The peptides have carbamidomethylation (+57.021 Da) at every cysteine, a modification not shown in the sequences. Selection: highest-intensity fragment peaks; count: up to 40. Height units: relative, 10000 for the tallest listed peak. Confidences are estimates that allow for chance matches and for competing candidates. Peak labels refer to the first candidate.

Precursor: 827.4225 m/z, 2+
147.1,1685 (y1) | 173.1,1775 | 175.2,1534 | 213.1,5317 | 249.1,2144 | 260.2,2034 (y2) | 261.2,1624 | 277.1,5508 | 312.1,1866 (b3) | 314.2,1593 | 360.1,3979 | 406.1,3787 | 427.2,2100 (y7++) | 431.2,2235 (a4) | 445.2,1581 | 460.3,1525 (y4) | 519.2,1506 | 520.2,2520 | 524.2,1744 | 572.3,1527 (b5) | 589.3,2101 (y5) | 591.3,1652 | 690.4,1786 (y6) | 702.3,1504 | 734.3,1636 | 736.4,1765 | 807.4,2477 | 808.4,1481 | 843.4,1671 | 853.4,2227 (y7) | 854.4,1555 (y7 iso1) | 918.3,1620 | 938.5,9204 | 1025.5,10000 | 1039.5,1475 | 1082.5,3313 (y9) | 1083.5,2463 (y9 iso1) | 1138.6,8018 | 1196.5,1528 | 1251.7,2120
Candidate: VPDFLNDYTESLIK - highly likely
Monoisotopic mass: 1652.8298 Da | Mass error: +0.4 ppm | Matched intensity: 25% | Cleavages seen: 8 of 13 | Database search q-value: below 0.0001 | Protein's organism: Trichodesmium erythraeum | Precursor neutral mass: 1652.830 Da | Order not fixed by the main ion series: V1-D3, F4-L5, N6-D7, S11-L12

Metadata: Organism of origin: Trichodesmium erythraeum IMS101. Trichodesmium erythraeum IMS101 was grown under replete, iron-limited, phosphorus-limited and Fe/P co-limited conditions. Cell lines had been selected under 380 or 750 ppm CO2 for about 7 years. The study compares label-free proteomes across nutrient and CO2 treatments with three biological replicates each. Conditions of this sample: strain: IMS101. Enzyme: trypsin. Spectrometer: Orbitrap Fusion. Fragment m/z values are accurate only to about 0.5.